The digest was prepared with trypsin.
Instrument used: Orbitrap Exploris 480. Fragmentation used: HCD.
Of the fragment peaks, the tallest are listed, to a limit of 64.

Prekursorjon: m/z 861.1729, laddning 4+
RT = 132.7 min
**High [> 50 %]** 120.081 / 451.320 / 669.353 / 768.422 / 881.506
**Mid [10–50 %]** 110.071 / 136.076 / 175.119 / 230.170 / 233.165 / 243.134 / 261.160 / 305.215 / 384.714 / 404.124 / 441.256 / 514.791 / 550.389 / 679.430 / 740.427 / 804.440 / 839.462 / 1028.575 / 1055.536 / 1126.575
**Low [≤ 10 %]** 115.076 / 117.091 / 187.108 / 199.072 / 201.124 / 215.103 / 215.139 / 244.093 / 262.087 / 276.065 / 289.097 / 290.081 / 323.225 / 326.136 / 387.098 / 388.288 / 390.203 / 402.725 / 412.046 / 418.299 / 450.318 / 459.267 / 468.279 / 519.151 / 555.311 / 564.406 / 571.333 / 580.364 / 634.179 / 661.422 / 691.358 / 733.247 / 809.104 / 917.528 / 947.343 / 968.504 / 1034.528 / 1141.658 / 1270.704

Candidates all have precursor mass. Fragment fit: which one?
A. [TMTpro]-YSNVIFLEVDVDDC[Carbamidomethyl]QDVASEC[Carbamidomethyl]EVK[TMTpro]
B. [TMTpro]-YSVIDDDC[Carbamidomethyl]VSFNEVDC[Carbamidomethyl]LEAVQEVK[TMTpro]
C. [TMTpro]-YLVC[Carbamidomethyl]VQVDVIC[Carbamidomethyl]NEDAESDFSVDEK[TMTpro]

Option A. In terms of matched b and y ions, the counts are 15 for A, 5 for B and 7 for C.

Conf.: 0.99
Fragment assignments: 451.320 -> y1 | 768.422 -> b4 | 120.081 -> imm. F | 881.506 -> b5 | 669.353 -> b3 | 550.389 -> y2 | 1028.575 -> b6 | 839.462 -> y4 | 261.160 -> internal-IF | 1126.575 -> y7 | 679.430 -> y3 | 404.124 -> internal-DC[Carbamidomethyl]Q | 1055.536 -> y6 | 740.427 -> a4 | 233.165 -> internal-IF-CO | 305.215 -> cleaved tag | 136.076 -> imm. Y | 243.134 -> internal-LE | 187.108 -> internal-VD-CO | 1270.704 -> b8 | 290.081 -> internal-EC[Carbamidomethyl] | 390.203 -> internal-FLE | 519.151 -> internal-DDC[Carbamidomethyl]Q | 468.279 -> b1 | 215.103 -> internal-VD | 661.422 -> y3-H2O | 289.097 -> internal-C[Carbamidomethyl]Q | 968.504 -> y5 | 244.093 -> internal-QD | 262.087 -> internal-EC[Carbamidomethyl]-CO | 276.065 -> internal-DC[Carbamidomethyl] | 1141.658 -> b7 | 215.139 -> internal-LE-CO | 555.311 -> b2